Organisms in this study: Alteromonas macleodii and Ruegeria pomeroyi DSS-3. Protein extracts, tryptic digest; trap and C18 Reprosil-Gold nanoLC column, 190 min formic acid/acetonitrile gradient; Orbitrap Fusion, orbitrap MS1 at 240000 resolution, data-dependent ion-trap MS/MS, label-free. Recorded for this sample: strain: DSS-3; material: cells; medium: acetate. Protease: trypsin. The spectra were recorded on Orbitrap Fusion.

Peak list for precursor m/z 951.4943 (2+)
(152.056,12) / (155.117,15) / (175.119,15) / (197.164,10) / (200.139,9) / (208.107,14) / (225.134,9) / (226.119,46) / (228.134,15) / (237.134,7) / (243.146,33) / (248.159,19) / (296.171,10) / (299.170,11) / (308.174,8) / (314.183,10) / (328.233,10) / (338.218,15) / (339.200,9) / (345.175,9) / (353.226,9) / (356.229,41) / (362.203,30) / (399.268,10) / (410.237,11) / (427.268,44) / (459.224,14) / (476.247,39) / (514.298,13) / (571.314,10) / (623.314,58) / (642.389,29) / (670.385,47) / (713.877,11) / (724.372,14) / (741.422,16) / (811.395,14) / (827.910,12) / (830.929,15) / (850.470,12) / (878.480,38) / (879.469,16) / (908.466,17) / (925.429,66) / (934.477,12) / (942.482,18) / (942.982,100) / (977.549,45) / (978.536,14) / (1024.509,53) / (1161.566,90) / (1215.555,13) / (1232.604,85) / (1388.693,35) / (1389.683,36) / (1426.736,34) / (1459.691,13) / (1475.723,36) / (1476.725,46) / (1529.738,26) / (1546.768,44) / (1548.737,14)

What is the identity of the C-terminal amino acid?
K, lysine.

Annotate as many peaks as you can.
942.982  precursor-NH3 2+
1161.566  y10
1232.604  y11
925.429  y8
623.314  y5
1024.509  y9
670.385  b7
226.119  b2-NH3
1476.725  y14 isotope
977.549  b10
427.268  b4
1546.768  y15
356.229  b3
476.247  y4
878.480  b9
1475.723  y14
1388.693  y13
1426.736  b14
243.146  b2
362.203  y3
642.389  a7
1529.738  y15-NH3
248.159  y2
942.482  precursor-H2O 2+
741.422  b8
228.134  internal NI
338.218  b3-H2O
459.224  y4-NH3
811.395  y7
724.372  y6
1215.555  y11-NH3
514.298  b5
827.910  b16 2+
713.877  b14 2+
410.237  b4-NH3
299.170  internal NIA
571.314  b6
399.268  a4
328.233  a3
339.200  b3-NH3
200.139  internal NI-CO
225.134  b2-H2O
345.175  y3-NH3
308.174  internal VAH
237.134  internal HV

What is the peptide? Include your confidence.
KNIASGVAHVNSTFNNTK
P(correct): 99%

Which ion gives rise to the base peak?
The ion precursor-NH3 2+ gives the peak at m/z 942.982; it corresponds to the whole peptide after loss of ammonia.

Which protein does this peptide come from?
Small ribosomal subunit protein uS11 (rpsK, Q5LW33, Ruegeria pomeroyi), residues 15 to 32.